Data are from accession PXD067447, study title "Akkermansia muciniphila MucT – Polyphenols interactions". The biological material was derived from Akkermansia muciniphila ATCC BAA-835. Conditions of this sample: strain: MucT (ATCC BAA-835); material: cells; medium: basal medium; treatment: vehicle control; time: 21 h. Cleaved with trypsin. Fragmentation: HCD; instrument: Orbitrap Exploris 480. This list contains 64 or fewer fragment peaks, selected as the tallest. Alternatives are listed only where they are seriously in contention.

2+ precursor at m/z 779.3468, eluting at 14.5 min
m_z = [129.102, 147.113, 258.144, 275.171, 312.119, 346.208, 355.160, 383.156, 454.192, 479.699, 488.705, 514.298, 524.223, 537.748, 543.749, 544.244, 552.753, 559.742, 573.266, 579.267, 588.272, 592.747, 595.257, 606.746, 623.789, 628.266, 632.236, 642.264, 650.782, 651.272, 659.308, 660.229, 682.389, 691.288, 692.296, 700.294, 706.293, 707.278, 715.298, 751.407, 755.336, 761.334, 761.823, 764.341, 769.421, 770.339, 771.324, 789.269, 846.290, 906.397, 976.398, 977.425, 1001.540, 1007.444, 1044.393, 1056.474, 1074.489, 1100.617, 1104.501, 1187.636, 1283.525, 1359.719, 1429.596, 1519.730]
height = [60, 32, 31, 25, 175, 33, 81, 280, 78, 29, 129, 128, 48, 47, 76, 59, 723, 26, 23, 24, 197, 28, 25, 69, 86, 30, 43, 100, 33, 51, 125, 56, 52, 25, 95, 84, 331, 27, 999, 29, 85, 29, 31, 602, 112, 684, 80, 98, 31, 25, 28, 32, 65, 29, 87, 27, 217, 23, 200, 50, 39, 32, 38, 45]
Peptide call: NLDYGQCRDM[+15.9949]AQK - 75%; alternatively none of these - 25%
Observed mass: 1556.679 Da
Fragment ions: 129.102 = y1-H2O, 147.113 = y1, 258.144 = y2-NH3, 275.171 = y2, 346.208 = y3, 524.223 = b9-H2O(2+), 606.746 = b10(2+), 642.264 = b11(2+), 706.293 = b12(2+), 770.339 = p-H2O(2+), 977.425 = y8-H2O, 1283.525 = b11